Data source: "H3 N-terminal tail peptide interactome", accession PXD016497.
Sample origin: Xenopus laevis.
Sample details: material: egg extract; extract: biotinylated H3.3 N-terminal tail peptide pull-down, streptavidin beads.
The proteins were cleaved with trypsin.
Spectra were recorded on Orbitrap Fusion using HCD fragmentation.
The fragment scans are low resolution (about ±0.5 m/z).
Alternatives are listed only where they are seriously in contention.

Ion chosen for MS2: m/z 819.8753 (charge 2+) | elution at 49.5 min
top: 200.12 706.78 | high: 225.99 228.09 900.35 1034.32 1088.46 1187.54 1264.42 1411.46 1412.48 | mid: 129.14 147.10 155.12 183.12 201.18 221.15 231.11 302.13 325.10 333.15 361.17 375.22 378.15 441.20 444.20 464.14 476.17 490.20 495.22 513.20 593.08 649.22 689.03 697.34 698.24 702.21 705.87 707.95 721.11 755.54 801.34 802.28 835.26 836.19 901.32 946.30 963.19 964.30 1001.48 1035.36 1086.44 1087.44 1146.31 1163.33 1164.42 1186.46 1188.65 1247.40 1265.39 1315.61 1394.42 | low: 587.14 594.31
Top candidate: NIFTEAQNQEMDAK, probability 0.99
Matched intensity: 58%
Bonds covered: 11 of 13
Neutral mass: 1637.736 Da
Annotation: y1 at 147.10; a2 or y2-H2O at 200.12; b2 at 228.09; y3 at 333.15; b3 at 375.22; y4 at 464.14; b4 at 476.17; b5-H2O at 587.14; y5 at 593.08; y12-H2O^2 at 697.34; y12^2 at 706.78; y6 at 721.11; y7 at 835.26; y7 isotope at 836.19; b8-H2O at 900.35; y8-NH3 at 946.30; y8 at 963.19; y8 isotope at 964.30; y9 at 1034.32; y9 isotope at 1035.36; y10-NH3 at 1146.31; y10 at 1163.33; y10 isotope at 1164.42; y11-NH3 at 1247.40; y11 at 1264.42; y11 isotope at 1265.39; y12-NH3 at 1394.42; y12 at 1411.46